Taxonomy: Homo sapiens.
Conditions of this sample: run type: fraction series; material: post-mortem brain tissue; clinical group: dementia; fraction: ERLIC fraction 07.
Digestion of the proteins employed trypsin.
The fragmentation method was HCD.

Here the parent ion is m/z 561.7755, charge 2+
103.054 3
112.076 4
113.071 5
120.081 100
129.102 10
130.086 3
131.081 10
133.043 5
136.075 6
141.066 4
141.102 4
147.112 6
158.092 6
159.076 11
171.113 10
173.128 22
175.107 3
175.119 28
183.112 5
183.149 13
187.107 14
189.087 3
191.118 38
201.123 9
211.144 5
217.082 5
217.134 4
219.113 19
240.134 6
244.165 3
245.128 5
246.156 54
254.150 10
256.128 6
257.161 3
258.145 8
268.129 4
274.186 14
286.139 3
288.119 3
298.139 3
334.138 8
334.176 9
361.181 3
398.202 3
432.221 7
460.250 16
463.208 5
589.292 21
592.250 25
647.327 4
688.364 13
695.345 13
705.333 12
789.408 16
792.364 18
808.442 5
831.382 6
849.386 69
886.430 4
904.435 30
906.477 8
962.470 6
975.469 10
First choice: FADTVQ[Deamidated]GEVR, 0.99
Mods: deamidation on Q6
Elemental formula: C48H75N13O18
Error: +1.0 ppm
Explained intensity: 48%
Cleavages seen: 8 of 9
From protein: Ketimine reductase mu-crystallin (CRYM, Q14894)
Residues: 177-186
Taxon: Homo sapiens
Order not shown by the fragments: G7-E8
Interpreted peaks: 120.081 is F immonium; 158.092 is y1-17; 173.128 is int TV-28; 175.119 is y1; 183.112 is int TV-18; 189.087 is int DT-28; 191.118 is a2; 201.123 is int TV; 217.082 is int DT; 219.113 is b2; 257.161 is y2-17; 274.186 is y2; 286.139 is int VQ[Deamidated]G; 288.119 is int ADT; 334.138 is b3; 460.250 is y4; 589.292 is y5; 688.364 is y6; 789.408 is y7; 886.430 is y8-18; 904.435 is y8; 975.469 is y9